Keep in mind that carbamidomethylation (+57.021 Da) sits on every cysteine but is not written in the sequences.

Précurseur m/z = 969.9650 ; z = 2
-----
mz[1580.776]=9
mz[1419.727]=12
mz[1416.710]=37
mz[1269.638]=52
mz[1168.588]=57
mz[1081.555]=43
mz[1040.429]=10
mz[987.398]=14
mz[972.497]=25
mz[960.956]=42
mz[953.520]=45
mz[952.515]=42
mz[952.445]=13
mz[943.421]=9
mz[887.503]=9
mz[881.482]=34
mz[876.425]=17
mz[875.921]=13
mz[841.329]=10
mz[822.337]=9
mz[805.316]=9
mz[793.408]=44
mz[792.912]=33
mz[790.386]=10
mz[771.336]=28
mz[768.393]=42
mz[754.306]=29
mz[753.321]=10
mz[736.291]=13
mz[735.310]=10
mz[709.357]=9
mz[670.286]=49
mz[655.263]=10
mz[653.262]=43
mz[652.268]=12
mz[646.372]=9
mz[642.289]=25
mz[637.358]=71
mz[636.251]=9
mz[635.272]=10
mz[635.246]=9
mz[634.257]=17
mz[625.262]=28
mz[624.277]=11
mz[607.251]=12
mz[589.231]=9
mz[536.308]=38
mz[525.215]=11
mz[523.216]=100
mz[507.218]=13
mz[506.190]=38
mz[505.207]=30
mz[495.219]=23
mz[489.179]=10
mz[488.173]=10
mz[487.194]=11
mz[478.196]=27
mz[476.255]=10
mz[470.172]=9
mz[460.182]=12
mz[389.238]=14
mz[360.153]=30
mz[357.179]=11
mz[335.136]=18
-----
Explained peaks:
389.238: y3
536.308: y4
637.358: y5
768.393: y6
881.482: y7
952.515: y8
1081.555: y9
1168.588: y10
1269.638: y11
1416.710: y12
790.386: y13^2
875.921: y15^2
360.153: b4
523.216: b5
670.286: b6
771.336: b7
987.398: b9
505.207: b5-H2O
506.190: b5-NH3
652.268: b6-H2O
653.262: b6-NH3
753.321: b7-H2O
754.306: b7-NH3
841.329: b8-NH3
1040.429: b10-H2O
495.219: a5
642.289: a6
960.956: parent-H2O^2
335.136: int. GNY
876.425: y15^2+i
953.520: y8+i
Candidate: STGNYFTSEALMTFLEK (high, 99%)
Modifications: none | Calculated monoisotopic mass: 1937.9081 Da | Precursor error: +3.8 ppm | Matched intensity: 69% | Neutral mass: 1937.915 Da | Residues the ladder does not order: S1-T2, G3-N4, L15-K17

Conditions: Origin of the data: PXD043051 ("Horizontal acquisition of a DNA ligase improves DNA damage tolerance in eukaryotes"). The sample originates from Adineta vaga. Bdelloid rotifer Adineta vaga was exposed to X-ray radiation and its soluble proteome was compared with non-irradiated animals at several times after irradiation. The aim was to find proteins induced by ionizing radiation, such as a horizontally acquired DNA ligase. The sample: material: whole animal soluble protein extract. Protease: trypsin. Recorded on timsTOF Pro.